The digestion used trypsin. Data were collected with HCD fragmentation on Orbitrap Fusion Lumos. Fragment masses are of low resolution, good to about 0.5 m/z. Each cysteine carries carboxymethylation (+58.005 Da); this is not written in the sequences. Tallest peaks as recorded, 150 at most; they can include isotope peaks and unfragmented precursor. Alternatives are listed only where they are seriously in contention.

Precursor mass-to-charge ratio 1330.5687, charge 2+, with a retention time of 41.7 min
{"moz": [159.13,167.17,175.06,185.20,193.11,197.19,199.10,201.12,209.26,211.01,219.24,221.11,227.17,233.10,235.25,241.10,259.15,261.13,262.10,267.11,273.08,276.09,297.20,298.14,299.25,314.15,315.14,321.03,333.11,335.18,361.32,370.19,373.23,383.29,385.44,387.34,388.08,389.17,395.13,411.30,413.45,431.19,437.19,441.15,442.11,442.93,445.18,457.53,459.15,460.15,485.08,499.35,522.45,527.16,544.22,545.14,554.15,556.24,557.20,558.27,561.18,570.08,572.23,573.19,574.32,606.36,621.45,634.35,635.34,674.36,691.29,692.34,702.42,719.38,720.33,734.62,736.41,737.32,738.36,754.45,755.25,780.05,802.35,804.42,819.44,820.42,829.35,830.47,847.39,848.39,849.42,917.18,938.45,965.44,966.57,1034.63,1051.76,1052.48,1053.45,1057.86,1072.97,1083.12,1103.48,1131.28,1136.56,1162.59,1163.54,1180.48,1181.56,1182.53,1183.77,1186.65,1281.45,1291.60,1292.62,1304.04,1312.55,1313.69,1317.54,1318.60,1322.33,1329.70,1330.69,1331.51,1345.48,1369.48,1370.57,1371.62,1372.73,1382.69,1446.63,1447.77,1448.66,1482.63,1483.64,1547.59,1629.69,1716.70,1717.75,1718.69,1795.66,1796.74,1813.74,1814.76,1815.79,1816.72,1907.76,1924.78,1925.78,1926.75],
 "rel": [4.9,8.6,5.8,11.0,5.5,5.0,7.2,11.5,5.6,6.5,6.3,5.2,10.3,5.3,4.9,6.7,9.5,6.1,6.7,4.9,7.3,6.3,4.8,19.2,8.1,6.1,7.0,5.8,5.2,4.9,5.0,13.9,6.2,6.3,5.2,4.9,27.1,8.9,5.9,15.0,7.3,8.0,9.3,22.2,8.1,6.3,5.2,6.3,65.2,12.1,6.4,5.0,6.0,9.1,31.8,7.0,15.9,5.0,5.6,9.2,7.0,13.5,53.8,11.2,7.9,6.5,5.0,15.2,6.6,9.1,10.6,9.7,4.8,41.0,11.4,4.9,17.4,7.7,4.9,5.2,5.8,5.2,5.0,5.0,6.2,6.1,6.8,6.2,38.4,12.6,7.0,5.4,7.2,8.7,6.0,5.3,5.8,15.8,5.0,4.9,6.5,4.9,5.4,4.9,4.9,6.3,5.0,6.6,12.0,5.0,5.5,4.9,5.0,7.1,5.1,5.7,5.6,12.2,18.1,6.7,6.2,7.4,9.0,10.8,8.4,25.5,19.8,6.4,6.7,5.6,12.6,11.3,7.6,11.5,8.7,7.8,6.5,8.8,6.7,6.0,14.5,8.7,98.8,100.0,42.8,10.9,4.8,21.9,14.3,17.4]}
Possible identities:
1) CPEALFQPSFLGMESCGIHETTF [0.99]
Molecular formula: C117H170N26O39S3
Precursor error: -2.0 ppm
Measured neutral mass: 2659.123 Da
Termini: one end was not made by the enzyme
Residues the ladder does not order: C1-P2, G17-I18, H19-T21, T22-F23
Peak identities: b2-18 at 241.10, b2 at 259.15, y2 at 267.11, b3-18 at 370.19, b3 at 388.08, b3 isotope at 389.17, a4 at 431.19, b4-18 at 441.15, b4-18 isotope at 442.11, b4 at 459.15, b4 isotope at 460.15, a5 at 544.22, b5-18 at 554.15, b5 at 572.23, b5 isotope at 573.19, y5 at 634.35, y5 isotope at 635.34, a6 at 691.29, b6 at 719.38, b6 isotope at 720.33, y7 at 804.42, a7 at 819.44, b7-18 at 829.35, b7 at 847.39, b7 isotope at 848.39, y8 at 965.44, y8 isotope at 966.57, y9 at 1052.48, y9 isotope at 1053.45, y10 at 1181.56, y10 isotope at 1182.53, b11 at 1291.60, b11 isotope at 1292.62, y11 at 1312.55, y12 at 1369.48, y12 isotope at 1370.57, y13 at 1482.63, y13 isotope at 1483.64, y14 at 1629.69, y15 at 1716.70, y15 isotope at 1717.75, y16 at 1813.74, y16 isotope at 1814.76, y17-17 at 1924.78, y17-17 isotope at 1925.78